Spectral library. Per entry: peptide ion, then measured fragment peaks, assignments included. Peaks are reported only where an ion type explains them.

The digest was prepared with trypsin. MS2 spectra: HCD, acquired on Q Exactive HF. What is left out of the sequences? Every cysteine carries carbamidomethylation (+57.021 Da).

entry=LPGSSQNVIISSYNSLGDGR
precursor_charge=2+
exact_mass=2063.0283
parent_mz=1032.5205
175.1191   5 y1+; 183.1491   9 a2+; 211.1441   7 b2+;
232.1402   53 y2+; 242.1136   6 int(PGS); 327.2023   4 a4+;
347.1674   4 y3+; 355.1972   6 b4+; 404.1877   19 y4+;
442.2297   5 b5+; 457.2036   8 int(PGSSQ); 517.2731   7 y5+;
542.2947   4 a6+; 552.2768   6 b6-H2O+; 570.2886   10 b6+;
571.2474   7 int(PGSSQN); 604.3051   9 y6+; 667.3044   5 b7-NH3+;
684.3314   13 b7+; 718.3456   14 y7+; 755.4036   12 a8+;
765.3881   6 b8-H2O+; 766.3751   14 b8-NH3+; 783.3989   49 b8+;
868.4897   4 a9+; 878.4722   5 b9-H2O+; 879.4613   11 b9-NH3+;
881.4131   12 y8+; 896.4832   41 b9+; 927.4547   5 y18++;
966.9730   4 y19-H2O++; 967.4666   6 y19-NH3++; 968.4427   27 y9+;
975.9774   41 y19++; 976.4791   54 y19++ M+1; 992.5378   4 b10-NH3+;
1009.5686   26 b10+; 1023.5156   14 parent-H2O++; 1024.0128   23 parent-NH3++;
1055.4740   100 y10+; 1151.5364   4 y11-NH3+; 1168.5580   82 y11+;
1281.6423   83 y12+; 1380.7094   21 y13+; 1494.7504   21 y14+;
1622.8235   8 y15+; 1709.8348   9 y16+; 1832.8979   6 b18+;
1853.8964   12 y18+
Confidence: near certain

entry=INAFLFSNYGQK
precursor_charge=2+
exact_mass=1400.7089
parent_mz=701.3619
158.0926   7 int(NA-CO); 186.0873   10 int(NA); 191.1179   21 int(AF-CO);
200.1393   8 a2+; 211.1074   13 b2-NH3+; 219.1128   32 int(AF);
228.1343   91 b2+; 233.1647   8 int(FL-CO); 258.1455   5 y2-NH3+;
261.1598   7 int(FL); 281.1608   5 b3-H2O+; 282.1450   4 b3-NH3+;
299.1714   66 b3+; 332.1952   39 y3+; 333.1557   25 int(NAF);
418.2453   13 a4+; 429.2128   12 b4-NH3+; 446.2401   21 b4+;
495.2564   14 y4+; 531.3289   4 a5+; 559.3243   3 b5+;
609.3002   12 y5+; 696.3309   49 y6+; 826.3728   6 y7-NH3+;
843.3997   100 y7+; 956.4838   77 y8+; 1103.5513   46 y9+;
1174.5892   38 y10+; 1288.6301   11 y11+
Confidence: near certain

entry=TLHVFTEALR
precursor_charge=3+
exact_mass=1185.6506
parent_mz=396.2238
157.1334   8 int(AL-CO); 158.0923   12 y1-NH3+; 175.1190   58 y1+;
185.1279   4 int(AL); 187.1440   34 a2+; 209.1402   15 int(HV-CO);
215.1387   4 b2+; 237.1345   23 int(HV); 251.1502   11 int(LH);
271.1757   8 y2-NH3+; 288.2031   31 y2+; 324.2032   4 a3+;
334.1866   11 b3-H2O+; 350.2180   5 int(LHV); 352.1979   49 b3+;
359.2399   100 y3+; 423.2703   6 a4+; 433.2555   5 b4-H2O+;
451.2660   23 b4+; 470.2713   23 y4-H2O+; 488.2827   59 y4+;
570.3372   7 a5+; 580.3209   6 b5-H2O+; 589.3309   23 y5+;
598.3346   14 b5+; 681.3684   10 b6-H2O+; 699.3827   6 b6+;
718.3851   10 y6-H2O+; 736.3983   9 y6+; 835.4686   4 y7+
Confidence: near certain

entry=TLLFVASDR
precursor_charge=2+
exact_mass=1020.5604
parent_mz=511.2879
158.0923   2 y1-NH3+; 175.1190   19 y1+; 187.1441   100 a2+;
197.1285   12 b2-H2O+; 215.1391   87 b2+; 233.1650   11 int(LF-CO);
261.1596   9 int(LF); 273.1189   2 y2-NH3+; 290.1450   2 y2+;
328.2230   19 b3+; 360.1525   2 y3-NH3+; 374.2451   2 int(LLF);
377.1784   7 y3+; 448.2152   30 y4+; 457.2807   2 b4-H2O+;
475.2914   3 b4+; 547.2838   47 y5+; 694.3517   71 y6+;
807.4366   73 y7+
Confidence: near certain

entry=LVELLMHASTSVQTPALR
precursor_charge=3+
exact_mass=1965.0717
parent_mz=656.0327
159.1127   5 int(SV-CO); 175.1188   18 y1+; 185.1646   100 a2+;
187.1073   5 int(SV); 209.1031   6 int(HA); 213.1595   45 b2+;
228.6495   12 y4++; 269.1060   5 int(MH); 334.1981   8 y6-H2O++;
342.2018   21 b3+; 356.2175   8 int(ELL); 455.2854   7 b4+;
456.2923   63 y4+; 557.3401   53 y5+; 634.3385   14 y12++;
667.3914   13 y6-H2O+; 668.3745   9 y6-NH3+; 685.3984   67 y6+;
699.8588   8 y13++; 756.3984   7 y14++; 784.4675   14 y7+;
812.9463   7 y15++; 868.4598   18 y16-H2O++; 871.5002   13 y8+;
877.4667   30 y16++; 907.5073   8 b8+; 926.9987   7 y17++;
972.5509   11 y9+; 994.5396   8 b9+; 1059.5768   16 y10+;
1130.6141   20 y11+; 1164.6060   15 b11-H2O+; 1182.6139   5 b11+;
1263.6809   8 b12-H2O+; 1267.6755   7 y12+
Confidence: near certain